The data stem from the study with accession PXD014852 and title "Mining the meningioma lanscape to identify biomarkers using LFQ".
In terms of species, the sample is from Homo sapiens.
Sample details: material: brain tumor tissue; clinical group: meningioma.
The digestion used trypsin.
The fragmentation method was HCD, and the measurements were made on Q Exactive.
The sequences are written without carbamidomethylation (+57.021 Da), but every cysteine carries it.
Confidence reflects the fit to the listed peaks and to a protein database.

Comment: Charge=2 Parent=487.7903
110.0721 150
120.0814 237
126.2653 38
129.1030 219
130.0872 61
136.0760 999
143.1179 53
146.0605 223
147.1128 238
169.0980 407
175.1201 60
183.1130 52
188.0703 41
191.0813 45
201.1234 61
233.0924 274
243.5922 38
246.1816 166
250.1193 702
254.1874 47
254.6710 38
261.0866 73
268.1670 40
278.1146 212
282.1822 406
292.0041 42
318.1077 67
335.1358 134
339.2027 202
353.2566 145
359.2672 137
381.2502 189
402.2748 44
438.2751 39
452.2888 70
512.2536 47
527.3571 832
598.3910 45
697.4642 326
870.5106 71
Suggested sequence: NYGIPAIVK
Probability: 99%
Modifications: none; Formula: C46H75N11O12; Intensity explained: 74%; Backbone bonds with an ion: 6 of 8; Protein's organism: Homo sapiens; Peptide ends: one end was not made by the enzyme
Marked peaks:
129.1030: y1-H2O
130.0872: y1-NH3
136.0760: Imm-Y
147.1128: y1
169.0980: int PA
246.1816: y2
250.1193: a2
261.0866: b2-NH3
268.1670: int GIP
278.1146: b2
282.1822: int IPA
318.1077: b3-NH3
335.1358: b3
339.2027: int GIPA
359.2672: y3
381.2502: int PAIV
527.3571: y5
697.4642: y7